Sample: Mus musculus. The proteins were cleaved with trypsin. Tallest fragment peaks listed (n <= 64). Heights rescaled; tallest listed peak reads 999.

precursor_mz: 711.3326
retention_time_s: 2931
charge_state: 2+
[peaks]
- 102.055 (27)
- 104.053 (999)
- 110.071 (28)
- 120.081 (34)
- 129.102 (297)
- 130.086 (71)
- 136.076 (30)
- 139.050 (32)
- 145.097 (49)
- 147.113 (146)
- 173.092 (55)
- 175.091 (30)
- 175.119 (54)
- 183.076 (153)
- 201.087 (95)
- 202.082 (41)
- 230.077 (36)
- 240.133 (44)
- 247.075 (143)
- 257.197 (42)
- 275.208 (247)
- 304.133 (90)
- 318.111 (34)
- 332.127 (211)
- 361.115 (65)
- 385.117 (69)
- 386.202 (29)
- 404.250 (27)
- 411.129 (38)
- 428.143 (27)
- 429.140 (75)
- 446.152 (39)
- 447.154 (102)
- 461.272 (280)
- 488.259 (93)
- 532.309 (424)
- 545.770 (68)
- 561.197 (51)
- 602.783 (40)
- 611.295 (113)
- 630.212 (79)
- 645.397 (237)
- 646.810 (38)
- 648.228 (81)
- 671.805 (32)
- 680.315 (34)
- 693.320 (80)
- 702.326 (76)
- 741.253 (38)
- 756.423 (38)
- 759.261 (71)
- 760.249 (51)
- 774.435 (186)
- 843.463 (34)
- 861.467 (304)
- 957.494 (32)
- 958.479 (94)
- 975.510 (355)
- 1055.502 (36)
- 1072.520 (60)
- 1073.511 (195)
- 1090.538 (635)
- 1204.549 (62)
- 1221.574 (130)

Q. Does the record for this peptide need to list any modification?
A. Yes, it has formylation on the N-terminus.

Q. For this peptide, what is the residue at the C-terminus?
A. It is lysine (K).

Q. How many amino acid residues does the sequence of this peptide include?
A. Residues: 13.

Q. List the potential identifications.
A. (fo)-TAMDNSEIAGEKK (prob. 0.90)

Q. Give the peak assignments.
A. 104.053 immonium M, 1090.538 y10, 532.309 y5, 975.510 y9, 861.467 y8, 129.102 y1-H2O, 461.272 y4, 275.208 y2, 645.397 y6, 332.127 b3, 1073.511 y10-NH3, 774.435 y7, 183.076 b2-H2O, 147.113 y1, 247.075 internal-MD, 1221.574 y11, 611.295 y11²⁺, 447.154 b4, 201.087 b2, 958.479 y9-NH3, 488.259 y9²⁺, 304.133 a3, 648.228 b6, 702.326 p-H2O²⁺, 429.140 b4-H2O, 759.261 b7-H2O, 130.086 y1-NH3, 545.770 y10²⁺, 361.115 internal-MDN, 1204.549 y11-NH3, 1072.520 y10-H2O, 173.092 a2, 561.197 b5, 760.249 b7-NH3, 257.197 y2-H2O, 202.082 internal-NS, 602.783 y11-NH3²⁺, 446.152 internal-DNSE, 646.810 y12²⁺, 756.423 y7-H2O, 230.077 internal-DN, 843.463 y8-H2O, 318.111 internal-AMD, 957.494 y9-H2O, 386.202 internal-AGEK, 102.055 a1, 404.250 y3

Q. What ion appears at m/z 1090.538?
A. The peak at m/z 1090.538 belongs to y10, i.e. the last 10 residues (DNSEIAGEKK), charge 1+.

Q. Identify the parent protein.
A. MICOS complex subunit Mic60 (Immt, Q8CAQ8), residues 257 to 269.

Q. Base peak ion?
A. m/z 104.053 is due to immonium M, that is, the immonium ion of methionine.